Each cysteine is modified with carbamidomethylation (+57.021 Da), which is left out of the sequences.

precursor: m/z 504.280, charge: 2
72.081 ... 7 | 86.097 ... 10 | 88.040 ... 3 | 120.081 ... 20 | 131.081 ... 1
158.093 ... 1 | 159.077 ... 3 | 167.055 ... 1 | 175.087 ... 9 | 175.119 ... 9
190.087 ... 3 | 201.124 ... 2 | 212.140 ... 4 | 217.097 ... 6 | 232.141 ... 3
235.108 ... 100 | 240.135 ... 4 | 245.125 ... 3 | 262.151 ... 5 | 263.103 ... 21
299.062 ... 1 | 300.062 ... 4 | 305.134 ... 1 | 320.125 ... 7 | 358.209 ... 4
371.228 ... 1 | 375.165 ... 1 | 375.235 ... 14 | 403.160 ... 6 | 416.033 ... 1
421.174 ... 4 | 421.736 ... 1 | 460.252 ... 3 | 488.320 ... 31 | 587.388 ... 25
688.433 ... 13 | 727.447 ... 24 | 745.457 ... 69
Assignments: y1 175.119; y2 262.151; y3 375.235; y4 488.320; y5 587.388; y6 688.433; y7 745.457; b2 263.103; b3 320.125; b4 421.174; y1-NH3 158.093; y2-NH3 245.125; y3-NH3 358.209; y7-H2O 727.447; b4-H2O 403.160; a1 88.040; a2 235.108; GT-CO internal 131.081; GT internal 159.077; TV internal 201.124; GTVL internal 371.228; V immonium 72.081; L/I immonium 86.097; F immonium 120.081
Likeliest peptide: DFGTVLLSR (confidence 99%)
Modifications: none | Formula: C45H74N12O14 | Matched intensity: 90% | Bonds covered: 7 of 8 | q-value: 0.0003 | Neutral mass: 1006.545 Da | Residues whose order the peaks leave open: D1-F2

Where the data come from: Species sampled: Verticillium dahliae JR2. The sample: strain: JR2; material: mycelium; medium: simulated xylem medium; time: 2 days; extract: GFP pull-down eluate. Protease used: trypsin. Note that the instrument was Q Exactive HF. Fragment m/z values are singly charged equivalents where a charge could be assigned, and as recorded otherwise.